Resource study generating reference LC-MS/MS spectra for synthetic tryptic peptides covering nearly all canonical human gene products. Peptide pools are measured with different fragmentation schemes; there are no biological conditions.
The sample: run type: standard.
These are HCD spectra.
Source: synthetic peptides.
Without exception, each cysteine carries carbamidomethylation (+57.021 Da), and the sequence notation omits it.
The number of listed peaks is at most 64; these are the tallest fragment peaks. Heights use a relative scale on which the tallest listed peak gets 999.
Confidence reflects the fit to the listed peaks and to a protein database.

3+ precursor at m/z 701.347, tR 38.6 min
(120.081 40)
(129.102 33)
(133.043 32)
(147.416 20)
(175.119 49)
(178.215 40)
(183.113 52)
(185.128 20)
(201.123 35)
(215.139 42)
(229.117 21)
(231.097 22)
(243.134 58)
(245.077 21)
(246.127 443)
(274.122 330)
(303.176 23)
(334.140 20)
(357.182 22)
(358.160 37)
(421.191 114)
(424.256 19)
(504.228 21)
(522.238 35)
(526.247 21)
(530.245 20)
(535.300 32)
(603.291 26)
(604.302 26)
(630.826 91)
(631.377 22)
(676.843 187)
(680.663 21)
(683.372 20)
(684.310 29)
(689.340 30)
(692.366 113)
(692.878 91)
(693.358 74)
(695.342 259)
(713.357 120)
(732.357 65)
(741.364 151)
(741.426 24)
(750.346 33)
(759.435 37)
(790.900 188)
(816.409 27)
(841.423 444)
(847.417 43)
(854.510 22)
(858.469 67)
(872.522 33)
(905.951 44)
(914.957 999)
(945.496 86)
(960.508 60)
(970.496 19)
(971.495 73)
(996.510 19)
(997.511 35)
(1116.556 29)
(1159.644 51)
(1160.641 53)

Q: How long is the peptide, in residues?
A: 18 residues.

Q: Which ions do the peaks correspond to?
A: 175.119 is y1, 303.176 is y2, 713.357 is y6, 357.182 is y6^2, 970.496 is y8, 676.843 is y12^2, 741.364 is y13^2, 790.900 is y14^2, 841.423 is y15^2, 914.957 is y16^2, 971.495 is y17^2, 274.122 is b2, 421.191 is b3, 522.238 is b4, 750.346 is b6, 695.342 is b12^2, 732.357 is y13-H2O^2, 905.951 is y16-H2O^2, 504.228 is b4-H2O, 603.291 is b5-H2O, 133.043 is a1, 246.127 is a2, 183.113 is internal TV-H2O, 201.123 is internal TV, 229.117 is internal VE, 120.081 is imm(F)

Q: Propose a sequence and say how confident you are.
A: CLFTVEPLGDKEPSPEQR (99%)

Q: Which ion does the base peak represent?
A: The annotation at m/z 914.957 is y16^2, which stands for the last 16 residues (FTVEPLGDKEPSPEQR), charge 2+.

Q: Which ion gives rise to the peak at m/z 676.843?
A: At m/z 676.843: y12^2, corresponding to the last 12 residues (PLGDKEPSPEQR), charge 2+.

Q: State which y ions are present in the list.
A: y1, y2, y6, y8, y12, y13, y14, y15, y16 and y17.

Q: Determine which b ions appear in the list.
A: b2, b3, b4, b6 and b12.